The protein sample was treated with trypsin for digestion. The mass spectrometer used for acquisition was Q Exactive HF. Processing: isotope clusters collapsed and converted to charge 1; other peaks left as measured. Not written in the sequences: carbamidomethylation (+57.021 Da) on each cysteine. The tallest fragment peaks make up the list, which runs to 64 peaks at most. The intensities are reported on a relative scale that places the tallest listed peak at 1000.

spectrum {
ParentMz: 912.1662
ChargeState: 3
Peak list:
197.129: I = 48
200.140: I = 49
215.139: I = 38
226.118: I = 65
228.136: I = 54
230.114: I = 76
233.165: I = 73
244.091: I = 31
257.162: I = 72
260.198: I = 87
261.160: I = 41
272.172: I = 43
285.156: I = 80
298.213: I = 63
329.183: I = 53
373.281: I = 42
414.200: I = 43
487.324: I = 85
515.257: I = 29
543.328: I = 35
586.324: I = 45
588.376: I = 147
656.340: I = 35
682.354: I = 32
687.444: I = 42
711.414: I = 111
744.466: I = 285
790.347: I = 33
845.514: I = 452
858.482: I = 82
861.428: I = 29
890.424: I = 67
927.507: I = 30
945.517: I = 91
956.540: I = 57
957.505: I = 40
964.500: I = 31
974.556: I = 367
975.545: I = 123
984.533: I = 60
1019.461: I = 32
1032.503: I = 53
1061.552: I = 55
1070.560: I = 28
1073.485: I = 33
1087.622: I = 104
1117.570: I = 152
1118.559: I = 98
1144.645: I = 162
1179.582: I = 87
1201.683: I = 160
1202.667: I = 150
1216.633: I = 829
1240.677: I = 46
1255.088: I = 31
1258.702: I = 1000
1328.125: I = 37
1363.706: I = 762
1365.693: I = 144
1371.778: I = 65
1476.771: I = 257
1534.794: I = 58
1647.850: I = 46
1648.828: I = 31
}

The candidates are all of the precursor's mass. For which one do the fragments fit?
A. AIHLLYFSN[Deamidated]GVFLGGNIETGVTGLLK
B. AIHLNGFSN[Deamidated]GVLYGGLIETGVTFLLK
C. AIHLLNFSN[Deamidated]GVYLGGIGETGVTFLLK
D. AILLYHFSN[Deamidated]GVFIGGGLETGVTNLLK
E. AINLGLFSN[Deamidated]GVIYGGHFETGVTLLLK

It's D: AILLYHFSN[Deamidated]GVFIGGGLETGVTNLLK.

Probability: 0.95
Assignments: {"200.14": "int. NL-28", "228.14": "int. NL", "233.17": "int. FI-28", "260.20": "y2", "261.16": "int. FI", "285.16": "int. IGGG", "298.21": "b3", "329.18": "int. TNL", "373.28": "y3", "487.32": "y4", "588.38": "y5", "682.35": "b12(2+)", "687.44": "y6", "711.41": "b6", "744.47": "y7", "845.51": "y8", "858.48": "b7", "927.51": "b8-18", "945.52": "b8", "956.54": "y9-18", "974.56": "y9", "1087.62": "y10", "1117.57": "b10", "1144.65": "y11", "1201.68": "y12", "1216.63": "b11", "1240.68": "y13-18", "1258.70": "y13", "1363.71": "b12", "1371.78": "y14", "1476.77": "b13", "1647.85": "b16"}